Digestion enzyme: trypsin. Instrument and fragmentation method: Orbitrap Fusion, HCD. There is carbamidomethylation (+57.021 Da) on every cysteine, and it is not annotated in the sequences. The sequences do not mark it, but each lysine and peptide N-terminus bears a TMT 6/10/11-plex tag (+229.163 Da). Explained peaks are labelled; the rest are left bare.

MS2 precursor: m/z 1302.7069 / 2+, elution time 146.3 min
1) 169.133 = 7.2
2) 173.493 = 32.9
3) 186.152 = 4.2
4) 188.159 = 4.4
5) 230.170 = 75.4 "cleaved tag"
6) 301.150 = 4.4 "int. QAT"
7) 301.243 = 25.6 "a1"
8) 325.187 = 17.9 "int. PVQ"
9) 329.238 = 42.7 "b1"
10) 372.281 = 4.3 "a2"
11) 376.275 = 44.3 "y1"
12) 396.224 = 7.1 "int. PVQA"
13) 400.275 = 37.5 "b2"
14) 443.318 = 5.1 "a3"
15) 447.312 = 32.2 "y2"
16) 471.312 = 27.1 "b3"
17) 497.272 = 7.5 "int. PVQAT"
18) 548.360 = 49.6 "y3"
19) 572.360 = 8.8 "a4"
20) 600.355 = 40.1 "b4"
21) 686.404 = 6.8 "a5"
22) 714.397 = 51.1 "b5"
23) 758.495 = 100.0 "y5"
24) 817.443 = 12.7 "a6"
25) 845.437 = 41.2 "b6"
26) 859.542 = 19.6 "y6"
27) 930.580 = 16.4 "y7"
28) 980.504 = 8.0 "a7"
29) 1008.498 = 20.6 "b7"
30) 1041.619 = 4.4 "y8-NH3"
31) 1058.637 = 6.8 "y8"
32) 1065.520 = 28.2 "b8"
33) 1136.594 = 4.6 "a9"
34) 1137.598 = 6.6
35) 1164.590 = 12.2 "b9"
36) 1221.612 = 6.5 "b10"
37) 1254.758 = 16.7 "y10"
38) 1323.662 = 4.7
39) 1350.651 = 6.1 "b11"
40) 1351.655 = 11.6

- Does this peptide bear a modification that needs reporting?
  Nope.

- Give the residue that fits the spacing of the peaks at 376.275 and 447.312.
  Between the peaks lies a gap of 71.037, matching alanine (A), for which the residue mass is 71.037.

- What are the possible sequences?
  VAAENMYGVGEPVQATPITAK - confident, 99%

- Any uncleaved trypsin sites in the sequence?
  It has none.

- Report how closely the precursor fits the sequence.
  By calculation the m/z is 1302.7090, which means an error of -1.6 ppm.

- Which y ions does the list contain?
  y1, y2, y3, y5, y6, y7, y8 and y10.

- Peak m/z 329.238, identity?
  That peak, m/z 329.238, is b1: the first residue (V), charge 1+.